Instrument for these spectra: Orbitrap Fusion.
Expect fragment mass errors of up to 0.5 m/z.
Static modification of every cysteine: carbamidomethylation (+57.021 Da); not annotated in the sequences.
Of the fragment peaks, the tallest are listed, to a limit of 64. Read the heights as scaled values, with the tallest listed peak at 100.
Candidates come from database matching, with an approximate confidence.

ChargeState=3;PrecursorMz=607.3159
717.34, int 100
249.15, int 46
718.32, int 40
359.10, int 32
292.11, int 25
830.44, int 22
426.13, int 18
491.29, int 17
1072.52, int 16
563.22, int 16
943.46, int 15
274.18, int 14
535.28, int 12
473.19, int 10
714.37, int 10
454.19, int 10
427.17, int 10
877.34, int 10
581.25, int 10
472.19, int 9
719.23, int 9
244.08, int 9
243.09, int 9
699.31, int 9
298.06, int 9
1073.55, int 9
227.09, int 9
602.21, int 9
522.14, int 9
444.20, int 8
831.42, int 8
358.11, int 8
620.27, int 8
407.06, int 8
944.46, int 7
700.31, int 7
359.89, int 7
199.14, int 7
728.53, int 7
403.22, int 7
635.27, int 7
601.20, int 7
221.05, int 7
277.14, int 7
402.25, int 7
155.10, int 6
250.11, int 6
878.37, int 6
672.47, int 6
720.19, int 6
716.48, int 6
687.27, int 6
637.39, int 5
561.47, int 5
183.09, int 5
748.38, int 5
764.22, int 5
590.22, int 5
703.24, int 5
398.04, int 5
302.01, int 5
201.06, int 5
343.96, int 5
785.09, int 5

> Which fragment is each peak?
[(155.10, "y1"), (292.11, "y2"), (491.29, "y4"), (620.27, "y5"), (717.34, "y6"), (359.10, "y6++"), (830.44, "y7"), (943.46, "y8"), (472.19, "y8++"), (1072.52, "y9"), (358.11, "y9+++"), (277.14, "b2"), (635.27, "b6"), (748.38, "b7"), (877.34, "b8"), (274.18, "y2-H2O"), (402.25, "y3-H2O"), (403.22, "y3-NH3"), (473.19, "y4-H2O"), (602.21, "y5-H2O"), (249.15, "a2"), (699.31, "y6-H2O or y12-H2O++"), (718.32, "y6 isotope"), (831.42, "y7 isotope"), (878.37, "b8 isotope"), (944.46, "y8 isotope"), (1073.55, "y9 isotope")]

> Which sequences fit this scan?
1. IYGADDIELLPEAQHK[Label:13C(6)15N(2)] (99%)